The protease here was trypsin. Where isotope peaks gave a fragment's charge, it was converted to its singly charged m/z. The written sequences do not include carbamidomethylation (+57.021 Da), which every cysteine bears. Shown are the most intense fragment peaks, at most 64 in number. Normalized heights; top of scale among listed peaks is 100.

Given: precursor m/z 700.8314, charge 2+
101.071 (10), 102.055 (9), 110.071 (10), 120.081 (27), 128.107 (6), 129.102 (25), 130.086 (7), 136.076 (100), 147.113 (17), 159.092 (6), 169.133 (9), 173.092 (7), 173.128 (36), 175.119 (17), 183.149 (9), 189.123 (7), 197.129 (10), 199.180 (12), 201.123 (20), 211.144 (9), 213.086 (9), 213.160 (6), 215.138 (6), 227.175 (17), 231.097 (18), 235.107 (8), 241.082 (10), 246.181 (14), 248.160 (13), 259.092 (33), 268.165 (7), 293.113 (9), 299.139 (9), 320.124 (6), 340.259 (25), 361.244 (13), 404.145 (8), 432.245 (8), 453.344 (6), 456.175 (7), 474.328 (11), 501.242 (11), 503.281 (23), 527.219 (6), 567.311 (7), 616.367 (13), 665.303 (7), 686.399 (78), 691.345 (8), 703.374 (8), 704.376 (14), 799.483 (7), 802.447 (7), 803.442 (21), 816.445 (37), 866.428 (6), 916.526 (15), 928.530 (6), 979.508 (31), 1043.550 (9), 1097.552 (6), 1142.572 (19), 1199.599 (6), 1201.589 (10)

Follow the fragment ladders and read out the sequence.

A neutral mass of 1399.648 Da follows from the precursor at m/z 700.8314 with charge 2+.

We read the y series from the C-terminus, starting from water plus a proton (19.018):
y1 147.113: +128.095 = K
y2 246.181: +99.068 = V
y? 432.245: +186.064 = a gap that may be W, or A + D, or E + G (this step gives no order)
y? 503.281: +71.036 = A
y? 616.367: +113.086 = L/I
y? 816.445: +200.078 = a gap that may be A + E (this step gives no order)
y? 979.508: +163.063 = Y
y? 1142.572: +163.064 = Y
From the final y ion to the whole peptide (MH+): 258.08 = a mass that would fit E + E

From these steps alone: {258.08}YY{200.078}LA{186.064}VK. Each L may be isoleucine.

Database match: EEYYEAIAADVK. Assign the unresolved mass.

258.08: EE, 258.085 by calculation
200.078: EA, 200.080 by calculation
186.064: AD, 186.064 by calculation
Calculated mass 1399.651 Da; observed 1399.648 Da.

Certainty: 99%
Fragment matches: 136.076: immonium Y, 816.445: y8, 259.092: b2, 979.508: y9, 129.102: y1-H2O, 503.281: y5, 1142.572: y10, 231.097: a2, 147.113: y1, 246.181: y2, 616.367: y6, 241.082: b2-H2O, 102.055: a1, 432.245: y4, 404.145: b3-H2O, 456.175: int EYY, 130.086: y1-NH3